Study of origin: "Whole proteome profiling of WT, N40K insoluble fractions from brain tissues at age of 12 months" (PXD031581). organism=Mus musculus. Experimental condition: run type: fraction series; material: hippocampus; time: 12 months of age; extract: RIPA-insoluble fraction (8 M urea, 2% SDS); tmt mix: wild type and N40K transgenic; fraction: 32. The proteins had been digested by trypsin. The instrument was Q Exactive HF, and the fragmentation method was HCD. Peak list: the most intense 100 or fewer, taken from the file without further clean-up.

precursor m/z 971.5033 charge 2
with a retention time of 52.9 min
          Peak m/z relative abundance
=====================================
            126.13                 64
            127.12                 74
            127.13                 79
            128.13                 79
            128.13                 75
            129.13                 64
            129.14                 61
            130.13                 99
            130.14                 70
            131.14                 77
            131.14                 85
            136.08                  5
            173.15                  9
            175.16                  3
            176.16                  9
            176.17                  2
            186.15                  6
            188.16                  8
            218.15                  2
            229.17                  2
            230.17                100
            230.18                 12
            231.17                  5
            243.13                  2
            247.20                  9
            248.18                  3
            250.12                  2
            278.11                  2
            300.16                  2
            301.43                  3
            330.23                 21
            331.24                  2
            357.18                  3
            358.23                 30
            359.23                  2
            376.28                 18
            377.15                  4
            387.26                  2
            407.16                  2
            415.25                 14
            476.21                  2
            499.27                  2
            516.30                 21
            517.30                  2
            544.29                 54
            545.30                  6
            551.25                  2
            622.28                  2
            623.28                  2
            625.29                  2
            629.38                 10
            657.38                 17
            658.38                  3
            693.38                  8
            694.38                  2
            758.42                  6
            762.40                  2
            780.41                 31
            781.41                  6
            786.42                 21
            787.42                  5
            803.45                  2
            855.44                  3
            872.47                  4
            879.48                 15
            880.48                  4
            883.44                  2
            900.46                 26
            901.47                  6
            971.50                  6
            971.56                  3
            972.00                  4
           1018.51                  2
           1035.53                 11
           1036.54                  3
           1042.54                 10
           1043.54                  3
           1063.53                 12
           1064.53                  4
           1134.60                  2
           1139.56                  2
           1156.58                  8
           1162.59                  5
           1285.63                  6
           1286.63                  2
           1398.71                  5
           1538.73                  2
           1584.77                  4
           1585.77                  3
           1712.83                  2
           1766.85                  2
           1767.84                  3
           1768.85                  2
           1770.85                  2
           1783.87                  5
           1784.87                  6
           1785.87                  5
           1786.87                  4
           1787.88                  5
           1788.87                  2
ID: [+229.1629]-QGELENYVSD[-18.0106]GYK[+229.1629], probability 85%
Formula: C81[13C]8H134N18[15N]2O28
Explained intensity: 91%
Bonds covered: 10 of 12
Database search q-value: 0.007
Protein match: BAR/IMD domain-containing adapter protein 2 (Baiap2, Q8BKX1)
Residues: 172-184
Protein's organism: Mus musculus
Precursor neutral mass: 1940.992 Da
Interpreted peaks: y1 +K[+229.1629] 376.28, y4 +D[-18.0106]GY 693.38, y5 +S 780.41, y6 +V 879.48, y7 +Y 1042.54, y8 +N 1156.58, y9 +E 1285.63, y10 +L 1398.71, y12 +GE 1584.77, b1 +[+229.1629]-Q 358.23, b2 +G 415.25, b3 +E 544.29, b4 +L 657.38, b5 +E 786.42, b6 +N 900.46, b7 +Y 1063.53, b8 +V 1162.59, y5-H2O 762.40, y8-NH3 1139.56, b6-NH3 883.44, a1 330.23, a2 387.26, a3 516.30, a4 629.38, a5 758.42, a6 872.47, a7 1035.53, a8 1134.60, p++ 971.50, internal-EL 243.13, internal-NY-CO 250.12, internal-NY 278.11, internal-GEL 300.16, internal-LEN 357.18, internal-ENY 407.16, imm(Y) 136.08, whole tag 230.17, tag reporter 126.13, tag reporter 127.12, tag reporter 127.13, tag reporter 128.13, tag reporter 128.13, tag reporter 129.13, tag reporter 129.14, tag reporter 130.13, tag reporter 130.14, tag reporter 131.14, tag reporter 131.14, whole tag isotope 231.17, a1 isotope 331.24, b1 isotope 359.23, a3 isotope 517.30, b3 isotope 545.30, b4 isotope 658.38, y4 isotope 694.38, y5 isotope 781.41, b5 isotope 787.42, y6 isotope 880.48, b6 isotope 901.47, p++ isotope 972.00, a7 isotope 1036.54, y7 isotope 1043.54, b7 isotope 1064.53, y9 isotope 1286.63, y12 isotope 1585.77